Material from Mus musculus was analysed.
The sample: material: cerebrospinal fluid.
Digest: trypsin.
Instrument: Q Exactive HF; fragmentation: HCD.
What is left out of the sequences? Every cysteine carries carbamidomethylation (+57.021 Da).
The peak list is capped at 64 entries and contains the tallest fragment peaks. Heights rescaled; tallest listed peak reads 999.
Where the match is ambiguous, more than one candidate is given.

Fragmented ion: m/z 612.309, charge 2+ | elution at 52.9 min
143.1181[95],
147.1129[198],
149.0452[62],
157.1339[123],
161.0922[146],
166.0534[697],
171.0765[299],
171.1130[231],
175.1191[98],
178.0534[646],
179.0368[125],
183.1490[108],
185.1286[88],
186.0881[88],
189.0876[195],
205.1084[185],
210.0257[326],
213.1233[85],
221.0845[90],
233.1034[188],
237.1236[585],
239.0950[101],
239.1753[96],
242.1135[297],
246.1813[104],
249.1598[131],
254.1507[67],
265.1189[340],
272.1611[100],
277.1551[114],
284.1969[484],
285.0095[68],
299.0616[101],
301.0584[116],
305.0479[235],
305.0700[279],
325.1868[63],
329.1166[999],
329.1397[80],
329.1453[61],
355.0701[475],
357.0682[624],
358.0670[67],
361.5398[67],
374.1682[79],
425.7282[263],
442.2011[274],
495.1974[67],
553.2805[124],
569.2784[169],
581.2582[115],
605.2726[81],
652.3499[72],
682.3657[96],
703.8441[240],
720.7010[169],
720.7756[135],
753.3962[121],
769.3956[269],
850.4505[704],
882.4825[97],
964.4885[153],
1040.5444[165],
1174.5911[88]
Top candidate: TSANPTVCFVK
P(correct): 0.99
Formula: C53H86N14O17S
Intensity explained: 21%
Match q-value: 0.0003
Cleavage: one end was not made by the enzyme
Annotation:
- 147.1129: y1
- 246.1813: y2
- 553.2805: y4
- 652.3499: y5
- 753.3962: y6
- 850.4505: y7
- 425.7282: y7(2+)
- 964.4885: y8
- 189.0876: b2
- 374.1682: b4
- 171.0765: b2-H2O
- 242.1135: b3-H2O
- 161.0922: a2
- 605.2726: internal PTVCF